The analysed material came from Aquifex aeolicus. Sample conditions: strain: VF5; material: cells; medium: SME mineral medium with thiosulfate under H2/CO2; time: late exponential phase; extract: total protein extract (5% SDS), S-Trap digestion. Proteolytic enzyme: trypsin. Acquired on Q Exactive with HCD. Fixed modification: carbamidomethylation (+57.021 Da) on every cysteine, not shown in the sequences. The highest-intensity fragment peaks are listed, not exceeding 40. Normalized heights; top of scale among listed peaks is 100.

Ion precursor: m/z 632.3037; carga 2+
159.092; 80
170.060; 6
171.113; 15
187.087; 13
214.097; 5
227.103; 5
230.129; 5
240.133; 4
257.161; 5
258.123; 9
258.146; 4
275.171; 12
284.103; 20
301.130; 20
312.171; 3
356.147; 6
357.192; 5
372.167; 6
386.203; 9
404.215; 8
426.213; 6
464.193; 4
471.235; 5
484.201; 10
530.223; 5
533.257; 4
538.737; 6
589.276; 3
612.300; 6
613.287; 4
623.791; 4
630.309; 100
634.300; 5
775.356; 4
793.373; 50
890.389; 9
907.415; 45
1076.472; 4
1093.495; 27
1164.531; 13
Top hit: VAWNYPEEQK
Estimated probability: 99%
Modified residues: none
Molecular formula: C58H82N14O18
Error: -0.2 ppm
Intensity explained: 88%
Protein: Gfo/Idh/MocA-like oxidoreductase N-terminal domain-containing protein (aq_440, O66751)
Measured neutral mass: 1262.593 Da
Annotation: y2 = 275.171; y3 = 404.215; y4 = 533.257; y5 = 630.309; y6 = 793.373; y7 = 907.415; y8 = 1093.495; y9 = 1164.531; b2 = 171.113; b3 = 357.192; b4 = 471.235; b5 = 634.300; y2-H2O = 257.161; y2-NH3 = 258.146; y3-H2O = 386.203; y5-H2O = 612.300; y5-NH3 = 613.287; y6-H2O = 775.356; y7-NH3 = 890.389; y8-NH3 = 1076.472; y8-NH3^2 = 538.737; precursor-NH3^2 = 623.791; internal-PE = 227.103; internal-AW-CO = 230.129; internal-AW = 258.123; internal-WN = 301.130; internal-PEE = 356.147; internal-AWN = 372.167; internal-WNY = 464.193; internal-PEEQ = 484.201; Imm-W = 159.092